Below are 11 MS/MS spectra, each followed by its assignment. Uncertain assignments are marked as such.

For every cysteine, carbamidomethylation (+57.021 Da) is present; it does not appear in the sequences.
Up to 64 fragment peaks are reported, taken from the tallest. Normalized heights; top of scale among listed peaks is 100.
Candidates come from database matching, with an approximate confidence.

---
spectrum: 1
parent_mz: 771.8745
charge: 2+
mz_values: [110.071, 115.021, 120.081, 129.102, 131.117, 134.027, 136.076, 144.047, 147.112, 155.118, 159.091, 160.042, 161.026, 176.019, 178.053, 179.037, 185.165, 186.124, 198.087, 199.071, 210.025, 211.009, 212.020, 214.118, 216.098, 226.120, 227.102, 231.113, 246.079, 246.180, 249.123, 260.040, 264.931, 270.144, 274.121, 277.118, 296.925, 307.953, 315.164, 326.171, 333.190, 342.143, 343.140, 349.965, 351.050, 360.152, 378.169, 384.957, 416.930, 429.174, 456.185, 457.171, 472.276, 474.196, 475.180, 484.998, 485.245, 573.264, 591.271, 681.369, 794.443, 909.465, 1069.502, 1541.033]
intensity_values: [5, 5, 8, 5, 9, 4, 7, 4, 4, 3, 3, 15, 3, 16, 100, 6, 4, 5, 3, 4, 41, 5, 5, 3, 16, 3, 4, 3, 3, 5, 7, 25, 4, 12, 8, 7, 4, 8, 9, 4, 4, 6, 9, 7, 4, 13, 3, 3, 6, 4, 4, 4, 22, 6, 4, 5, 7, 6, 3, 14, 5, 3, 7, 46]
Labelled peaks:
681.369 y6
343.140 b3-H2O
274.121 b2
1069.502 y9
485.245 y4
794.443 y7
110.071 immonium H
129.102 y1-H2O
147.112 y1
909.465 y8
Potential peptides:
* LCSICDLPVHSNK (prob. 0.90)

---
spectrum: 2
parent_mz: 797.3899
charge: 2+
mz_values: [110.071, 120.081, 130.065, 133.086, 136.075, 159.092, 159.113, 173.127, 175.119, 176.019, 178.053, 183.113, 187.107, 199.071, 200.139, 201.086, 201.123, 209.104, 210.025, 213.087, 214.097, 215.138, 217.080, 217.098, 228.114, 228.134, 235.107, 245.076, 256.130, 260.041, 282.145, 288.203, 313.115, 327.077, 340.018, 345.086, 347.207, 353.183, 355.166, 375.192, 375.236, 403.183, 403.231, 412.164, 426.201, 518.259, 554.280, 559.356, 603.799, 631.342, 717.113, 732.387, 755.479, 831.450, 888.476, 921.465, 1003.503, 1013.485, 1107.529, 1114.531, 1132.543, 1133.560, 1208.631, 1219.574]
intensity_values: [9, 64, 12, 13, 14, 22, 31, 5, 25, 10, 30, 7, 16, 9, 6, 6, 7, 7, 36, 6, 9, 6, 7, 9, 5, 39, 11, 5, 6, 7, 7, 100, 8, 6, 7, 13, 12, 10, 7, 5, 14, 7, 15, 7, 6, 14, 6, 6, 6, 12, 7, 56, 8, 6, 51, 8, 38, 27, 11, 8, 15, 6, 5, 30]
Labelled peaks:
288.203 y2
120.081 immonium F
732.387 y6
888.476 y8
228.134 b3
1003.503 y9
1219.574 y11
175.119 y1
1132.543 y10
403.231 y3
518.259 y4
631.342 y5
235.107 int FS
217.098 int FS-H2O
199.071 int SE-H2O
1114.531 y10-H2O
217.080 int SE
201.123 int VT
183.113 int VT-H2O
215.138 int TL
831.450 y7
200.139 a3
245.076 int ED
173.127 int VT-CO
Potential peptides:
* GGLFSEDGVTLDDIR (prob. 0.99)

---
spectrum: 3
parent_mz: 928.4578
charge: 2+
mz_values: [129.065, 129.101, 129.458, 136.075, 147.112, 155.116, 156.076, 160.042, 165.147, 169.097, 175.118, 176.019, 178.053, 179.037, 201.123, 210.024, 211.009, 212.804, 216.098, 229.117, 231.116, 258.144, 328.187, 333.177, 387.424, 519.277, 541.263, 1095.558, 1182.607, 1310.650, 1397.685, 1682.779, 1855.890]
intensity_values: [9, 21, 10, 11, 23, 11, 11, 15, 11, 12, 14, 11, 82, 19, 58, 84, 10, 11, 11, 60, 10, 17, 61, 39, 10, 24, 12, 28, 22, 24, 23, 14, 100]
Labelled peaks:
328.187 b3
229.117 b2
201.123 a2
1095.558 y11
1310.650 y13
1397.685 y14
147.112 y1
1182.607 y12
129.101 y1-H2O
258.144 int AVS
541.263 y5
Potential peptides:
* DIVMSQSPSSLAVSVGEK and a sodium ion in place of a proton (+21.982 Da), position not fixed by the fragments (prob. 0.40)

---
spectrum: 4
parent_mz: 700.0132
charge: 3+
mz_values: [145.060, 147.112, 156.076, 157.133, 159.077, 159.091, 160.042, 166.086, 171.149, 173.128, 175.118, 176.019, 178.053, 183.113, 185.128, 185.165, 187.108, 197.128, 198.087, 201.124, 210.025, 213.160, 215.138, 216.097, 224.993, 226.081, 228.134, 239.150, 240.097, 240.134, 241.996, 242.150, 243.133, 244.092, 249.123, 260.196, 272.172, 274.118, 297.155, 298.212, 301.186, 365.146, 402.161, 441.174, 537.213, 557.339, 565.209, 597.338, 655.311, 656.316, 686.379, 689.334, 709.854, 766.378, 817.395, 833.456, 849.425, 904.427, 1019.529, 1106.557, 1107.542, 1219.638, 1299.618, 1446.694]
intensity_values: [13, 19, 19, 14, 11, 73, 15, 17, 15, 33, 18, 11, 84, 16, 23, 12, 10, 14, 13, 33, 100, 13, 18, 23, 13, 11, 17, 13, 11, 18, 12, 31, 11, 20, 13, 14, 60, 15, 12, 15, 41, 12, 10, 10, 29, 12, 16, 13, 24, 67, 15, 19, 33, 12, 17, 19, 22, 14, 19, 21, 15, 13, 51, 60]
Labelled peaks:
159.091 immonium W
301.186 y3
1106.557 y9
833.456 y7
147.112 y1
1019.529 y8
686.379 y6
1219.638 y10
557.339 y5
159.077 b2
402.161 b4
187.108 y2-NH3
Potential peptides:
* ASQDINSYLSWFQ[Deamidated]QKPGK (prob. 0.95)

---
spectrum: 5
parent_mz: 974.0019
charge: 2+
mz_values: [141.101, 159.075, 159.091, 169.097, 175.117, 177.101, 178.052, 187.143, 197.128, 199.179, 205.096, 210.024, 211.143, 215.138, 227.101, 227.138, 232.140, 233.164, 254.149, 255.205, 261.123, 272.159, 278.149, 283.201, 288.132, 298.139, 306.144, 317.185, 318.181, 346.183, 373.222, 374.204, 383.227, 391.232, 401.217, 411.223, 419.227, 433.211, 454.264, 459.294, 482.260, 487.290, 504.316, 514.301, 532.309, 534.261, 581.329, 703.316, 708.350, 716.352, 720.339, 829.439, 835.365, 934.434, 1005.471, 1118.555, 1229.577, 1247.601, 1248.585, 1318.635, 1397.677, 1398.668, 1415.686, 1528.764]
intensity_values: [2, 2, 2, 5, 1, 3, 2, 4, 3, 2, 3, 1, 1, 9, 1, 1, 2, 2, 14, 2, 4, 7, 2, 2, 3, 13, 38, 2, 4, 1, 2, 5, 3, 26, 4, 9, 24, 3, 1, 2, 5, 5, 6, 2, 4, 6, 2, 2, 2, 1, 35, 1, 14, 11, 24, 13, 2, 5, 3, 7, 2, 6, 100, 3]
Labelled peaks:
1415.686 y13
306.144 int TGF
720.339 y6
391.232 a4
1005.471 y9
419.227 b4
835.365 y7
254.149 b3-H2O
298.139 int PAE
1118.555 y10
934.434 y8
215.138 b2
411.223 int LPAE
1318.635 y12
272.159 b3
504.316 a5
1398.668 y13-NH3
534.261 y5
169.097 int PA
1247.601 y11
482.260 int PAEIA
401.217 b4-H2O
318.181 int GFL
187.143 a2
532.309 b5
205.096 int GF
177.101 int GF-CO
433.211 y4
197.128 b2-H2O
1528.764 y14
288.132 int WT
1397.677 y13-H2O
141.101 int PA-CO
581.329 int PAEIAV
1229.577 y11-H2O
514.301 b5-H2O
159.091 immonium W
159.075 int TG
708.350 y13^2
232.140 y2
703.316 y6-NH3
346.183 y3
829.439 b8
211.143 int LP
175.117 y1
Potential peptides:
* ITGFLPAEIAVDWTSNGR (prob. 0.99)

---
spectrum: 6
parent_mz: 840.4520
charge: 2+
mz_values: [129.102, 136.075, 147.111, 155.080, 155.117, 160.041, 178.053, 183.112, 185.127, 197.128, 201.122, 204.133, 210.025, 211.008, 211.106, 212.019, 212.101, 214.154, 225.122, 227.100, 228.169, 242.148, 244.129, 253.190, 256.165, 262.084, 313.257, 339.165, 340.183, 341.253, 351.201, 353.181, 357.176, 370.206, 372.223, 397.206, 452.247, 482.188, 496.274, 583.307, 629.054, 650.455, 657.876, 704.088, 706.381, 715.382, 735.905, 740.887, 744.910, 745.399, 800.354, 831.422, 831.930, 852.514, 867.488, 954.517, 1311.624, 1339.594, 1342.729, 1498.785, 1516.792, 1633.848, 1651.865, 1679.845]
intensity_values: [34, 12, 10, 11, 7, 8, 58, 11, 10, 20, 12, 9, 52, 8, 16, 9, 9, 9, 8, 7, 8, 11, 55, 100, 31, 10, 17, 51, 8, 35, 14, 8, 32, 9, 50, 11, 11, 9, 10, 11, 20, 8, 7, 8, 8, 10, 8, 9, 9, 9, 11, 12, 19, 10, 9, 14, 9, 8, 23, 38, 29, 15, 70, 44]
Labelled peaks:
244.129 y3
339.165 b3-H2O
372.223 y4
341.253 int LVK
357.176 b3
1516.792 b14-NH3
831.930 p-NH3^2
211.106 b2-H2O
954.517 y10
201.122 a2
397.206 int GPEL
452.247 b4-H2O
370.206 int QLQ
867.488 y9
340.183 int PEL
Potential peptides:
* EVQLQQSGPELVKPGA (prob. 0.85)

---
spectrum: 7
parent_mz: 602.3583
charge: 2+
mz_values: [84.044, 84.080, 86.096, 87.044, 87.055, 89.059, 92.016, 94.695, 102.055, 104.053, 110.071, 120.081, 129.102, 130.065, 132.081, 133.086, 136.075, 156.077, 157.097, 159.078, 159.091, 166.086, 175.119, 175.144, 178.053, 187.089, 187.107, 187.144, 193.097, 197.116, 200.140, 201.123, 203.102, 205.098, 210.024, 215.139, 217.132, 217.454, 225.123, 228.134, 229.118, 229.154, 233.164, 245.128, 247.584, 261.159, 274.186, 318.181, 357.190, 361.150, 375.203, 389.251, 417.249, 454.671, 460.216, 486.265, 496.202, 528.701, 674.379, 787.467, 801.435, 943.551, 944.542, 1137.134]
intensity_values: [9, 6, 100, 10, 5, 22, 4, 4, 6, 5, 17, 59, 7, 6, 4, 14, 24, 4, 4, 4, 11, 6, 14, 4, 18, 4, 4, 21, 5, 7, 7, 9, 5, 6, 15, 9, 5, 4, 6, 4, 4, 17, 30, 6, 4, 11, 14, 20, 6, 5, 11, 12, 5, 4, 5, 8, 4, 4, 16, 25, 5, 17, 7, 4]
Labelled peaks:
86.096 immonium L/I
120.081 immonium F
233.164 a2
787.467 y7
187.144 int TL-CO
318.181 b3
943.551 y9
674.379 y6
175.119 y1
389.251 y3
261.159 b2
215.139 int TL
486.265 y4-H2O
129.102 int GV-CO
205.098 int FG
417.249 b4
157.097 int GV
Potential peptides:
* IFGVLAVDTLR (prob. 0.99)

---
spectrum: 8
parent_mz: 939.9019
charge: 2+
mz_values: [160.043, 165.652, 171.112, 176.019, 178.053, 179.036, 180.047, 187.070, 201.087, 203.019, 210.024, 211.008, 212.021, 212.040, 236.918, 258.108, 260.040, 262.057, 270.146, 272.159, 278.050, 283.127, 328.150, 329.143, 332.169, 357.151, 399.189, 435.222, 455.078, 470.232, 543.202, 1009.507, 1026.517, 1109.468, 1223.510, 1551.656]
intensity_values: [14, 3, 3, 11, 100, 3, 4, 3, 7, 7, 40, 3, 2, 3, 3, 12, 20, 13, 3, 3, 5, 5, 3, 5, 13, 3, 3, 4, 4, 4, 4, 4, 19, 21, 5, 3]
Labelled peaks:
1109.468 y11
258.108 b3
1223.510 y12
329.143 b4
543.202 y5
Potential peptides:
* AGEAPTENPAPATEQSSAE and a sodium ion in place of a proton (+21.982 Da), position not fixed by the fragments (prob. 0.40)

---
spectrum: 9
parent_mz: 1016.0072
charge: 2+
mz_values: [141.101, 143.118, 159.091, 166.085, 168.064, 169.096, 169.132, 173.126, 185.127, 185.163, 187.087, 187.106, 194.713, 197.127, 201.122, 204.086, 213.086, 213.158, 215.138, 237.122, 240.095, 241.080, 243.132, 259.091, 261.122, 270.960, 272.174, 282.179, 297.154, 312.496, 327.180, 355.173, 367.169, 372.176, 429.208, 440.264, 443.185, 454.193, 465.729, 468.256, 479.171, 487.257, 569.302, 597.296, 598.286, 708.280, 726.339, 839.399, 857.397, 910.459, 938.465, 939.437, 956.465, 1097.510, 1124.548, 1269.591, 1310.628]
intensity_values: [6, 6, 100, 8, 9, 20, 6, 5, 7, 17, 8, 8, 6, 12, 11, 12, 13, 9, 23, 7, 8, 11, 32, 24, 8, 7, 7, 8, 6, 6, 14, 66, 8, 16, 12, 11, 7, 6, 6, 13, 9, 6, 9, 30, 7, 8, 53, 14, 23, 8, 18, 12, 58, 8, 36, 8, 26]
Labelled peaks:
159.091 immonium W
355.173 int PAW
956.465 b9
726.339 int PAWLEE
1124.548 b11
243.132 int LE
597.296 int PAWLE
1310.628 b12
259.091 int EE
215.138 int LE-CO
857.397 b8
169.096 int PA
185.163 a2
372.176 int LEE
468.256 int PAWL
939.437 b9-NH3
197.127 int VP
429.208 int WLE
201.122 int LS
241.080 int EE-H2O
213.158 b2
282.179 b3-H2O
166.085 y1
237.122 y2
185.127 int IA
443.185 int DAQQ
169.132 int VP-CO
141.101 int PA-CO
173.126 int LS-CO
Potential peptides:
* VLSDAQQDVPAWLEEIAF (prob. 0.90)

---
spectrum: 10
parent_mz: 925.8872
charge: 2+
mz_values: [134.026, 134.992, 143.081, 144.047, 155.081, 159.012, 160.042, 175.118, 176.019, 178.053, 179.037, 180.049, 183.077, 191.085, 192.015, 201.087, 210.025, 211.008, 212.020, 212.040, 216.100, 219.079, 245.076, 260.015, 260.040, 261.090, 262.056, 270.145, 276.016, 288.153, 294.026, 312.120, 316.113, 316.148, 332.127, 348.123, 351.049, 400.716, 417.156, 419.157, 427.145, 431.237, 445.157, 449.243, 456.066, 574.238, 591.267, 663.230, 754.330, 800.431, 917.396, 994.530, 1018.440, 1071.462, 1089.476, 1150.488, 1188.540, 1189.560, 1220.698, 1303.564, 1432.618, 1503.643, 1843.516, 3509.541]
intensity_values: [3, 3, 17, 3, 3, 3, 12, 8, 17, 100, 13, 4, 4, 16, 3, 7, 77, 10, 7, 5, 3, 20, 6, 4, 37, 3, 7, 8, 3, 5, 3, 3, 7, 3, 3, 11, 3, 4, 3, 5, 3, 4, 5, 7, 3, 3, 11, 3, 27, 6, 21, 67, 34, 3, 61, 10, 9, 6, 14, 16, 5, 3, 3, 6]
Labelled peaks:
1089.476 y8
1018.440 y7
754.330 y5
917.396 y6
219.079 b2
1303.564 y10
191.085 a2
591.267 y4
348.123 b3
1188.540 y9
175.118 y1
316.113 int AED
445.157 int EAED
1432.618 y11
419.157 b4
431.237 y3
663.230 b6
574.238 y4-NH3
1071.462 y8-H2O
417.156 int CQQ
1503.643 y12
332.127 int MEA
Potential peptides:
* SMEAEDVATYYCQQR (prob. 0.99)

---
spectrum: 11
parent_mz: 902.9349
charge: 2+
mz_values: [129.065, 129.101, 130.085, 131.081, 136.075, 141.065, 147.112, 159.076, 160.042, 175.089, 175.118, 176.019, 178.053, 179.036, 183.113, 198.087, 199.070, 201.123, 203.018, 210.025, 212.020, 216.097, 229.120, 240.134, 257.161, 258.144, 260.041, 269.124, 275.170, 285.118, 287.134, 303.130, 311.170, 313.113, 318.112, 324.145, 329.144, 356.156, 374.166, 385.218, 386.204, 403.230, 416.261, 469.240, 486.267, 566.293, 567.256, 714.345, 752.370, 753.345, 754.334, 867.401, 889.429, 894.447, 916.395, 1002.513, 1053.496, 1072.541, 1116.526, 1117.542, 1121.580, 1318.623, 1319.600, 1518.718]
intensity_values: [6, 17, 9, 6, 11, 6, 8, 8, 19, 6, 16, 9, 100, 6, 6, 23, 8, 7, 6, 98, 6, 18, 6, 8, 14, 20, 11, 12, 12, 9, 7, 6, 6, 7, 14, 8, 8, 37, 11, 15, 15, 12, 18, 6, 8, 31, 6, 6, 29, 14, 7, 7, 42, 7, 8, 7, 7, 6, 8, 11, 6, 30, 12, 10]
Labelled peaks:
889.429 y6
356.156 b4-H2O
566.293 y4
1318.623 y10
752.370 y5
258.144 y2-NH3
129.101 y1-H2O
385.218 y3-H2O
386.204 y3-NH3
257.161 y2-H2O
403.230 y3
275.170 y2
269.124 b3-H2O
136.075 immonium Y
374.166 b4
1117.542 y8
1518.718 y12
285.118 int SQS-H2O
130.085 y1-NH3
159.076 b2
147.112 y1
1053.496 b10
287.134 b3
1002.513 y7
303.130 int SQS
131.081 a2
141.065 b2-H2O
469.240 b5-H2O
Potential peptides:
* ASQSISNN[Deamidated]LHWYQQK (prob. 0.95)

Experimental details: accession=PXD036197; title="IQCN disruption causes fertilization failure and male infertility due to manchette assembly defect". The specimen is from Mus musculus. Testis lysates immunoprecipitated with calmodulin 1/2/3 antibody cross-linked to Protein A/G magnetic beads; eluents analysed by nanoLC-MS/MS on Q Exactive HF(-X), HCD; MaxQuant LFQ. The enzyme used for digestion was trypsin. Data were collected on Q Exactive HF. These are deconvoluted peaks, so an ion of higher charge, the precursor included, can appear at its 1+ m/z.